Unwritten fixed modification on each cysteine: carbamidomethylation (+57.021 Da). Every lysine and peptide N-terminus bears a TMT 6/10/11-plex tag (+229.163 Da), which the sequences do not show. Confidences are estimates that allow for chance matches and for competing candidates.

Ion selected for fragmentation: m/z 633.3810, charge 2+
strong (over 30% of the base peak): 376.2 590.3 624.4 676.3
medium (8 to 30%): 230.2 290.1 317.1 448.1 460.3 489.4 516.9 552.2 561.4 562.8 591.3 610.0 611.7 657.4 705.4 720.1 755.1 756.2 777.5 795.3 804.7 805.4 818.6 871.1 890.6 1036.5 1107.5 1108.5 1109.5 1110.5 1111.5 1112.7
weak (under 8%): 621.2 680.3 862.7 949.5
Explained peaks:
676.3  b4
590.3  y3
624.4  parent-H2O++
376.2  y1
705.4  y4
818.6  y5
448.1  b2
777.5  b5
561.4  b3
890.6  b6
591.3  y3 13C
317.1  b1
489.4  y2
949.5  y6
Interpretation: SMLDTIK - 99%
PTMs: only the fixed ones
Calculated mass: 1264.7467 Da
Intensity explained: 54%
Bond coverage: 6 of 6
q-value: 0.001
Order taken from the database: none

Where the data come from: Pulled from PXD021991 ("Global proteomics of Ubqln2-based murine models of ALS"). The study covers Homo sapiens and Mus musculus. The sample: material: hippocampus; tmt channels: Ubqln2 knockout and wild type littermates mixed; method: TMT10-plex SPS-MS3, Orbitrap Fusion; fraction: 1. enzyme=trypsin. Method used for fragmentation: CID. The fragment scans are low resolution (about ±0.5 m/z).